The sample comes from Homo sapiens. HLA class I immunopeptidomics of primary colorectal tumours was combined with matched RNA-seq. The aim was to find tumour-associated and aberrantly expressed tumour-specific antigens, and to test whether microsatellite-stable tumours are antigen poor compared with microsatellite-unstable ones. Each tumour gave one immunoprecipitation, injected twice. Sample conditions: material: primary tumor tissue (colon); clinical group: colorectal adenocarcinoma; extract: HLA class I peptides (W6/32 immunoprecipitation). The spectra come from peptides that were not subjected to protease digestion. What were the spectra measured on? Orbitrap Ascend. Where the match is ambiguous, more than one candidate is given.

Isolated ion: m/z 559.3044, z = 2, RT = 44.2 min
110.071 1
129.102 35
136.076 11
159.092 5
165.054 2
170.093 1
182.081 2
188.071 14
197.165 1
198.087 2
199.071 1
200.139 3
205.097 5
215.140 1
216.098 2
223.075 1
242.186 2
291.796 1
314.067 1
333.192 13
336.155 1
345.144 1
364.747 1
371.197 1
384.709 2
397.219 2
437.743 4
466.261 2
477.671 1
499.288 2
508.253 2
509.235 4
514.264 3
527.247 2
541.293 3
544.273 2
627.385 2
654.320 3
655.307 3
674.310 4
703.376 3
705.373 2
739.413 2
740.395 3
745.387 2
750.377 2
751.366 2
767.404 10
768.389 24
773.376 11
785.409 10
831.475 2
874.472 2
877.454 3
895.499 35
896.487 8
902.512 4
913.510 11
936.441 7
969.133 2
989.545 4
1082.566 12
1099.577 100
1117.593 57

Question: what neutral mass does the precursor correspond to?
1116.594 Da = 2 × (m/z − 1.00728).

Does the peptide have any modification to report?
None.

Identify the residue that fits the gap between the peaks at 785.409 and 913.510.
Peak-to-peak difference 128.101; matches lysine (K), residue mass 128.095.

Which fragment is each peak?
imm W: 159.092
b2-H2O: 198.087
b2-NH3: 199.071
y1: 205.097
b2: 216.098
y2: 333.192
b4-H2O: 397.219
internal-KEQI: 499.288
b5-NH3: 527.247
b5: 544.273
b6-H2O: 654.320
b6-NH3: 655.307
y5: 703.376
b7-H2O: 767.404
b7-NH3: 768.389
b7: 785.409
y6: 831.475
b8-H2O: 895.499
b8-NH3: 896.487
y7: 902.512
b8: 913.510
y8: 989.545
p: 1117.593

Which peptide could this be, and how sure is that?
QSAKEQIKW - 99%

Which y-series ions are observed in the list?
y1, y2, y5, y6, y7 and y8.

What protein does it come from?
Coatomer subunit zeta-1 (COPZ1, P61923), residues 165 to 173 (other genes whose proteins hold it: 1).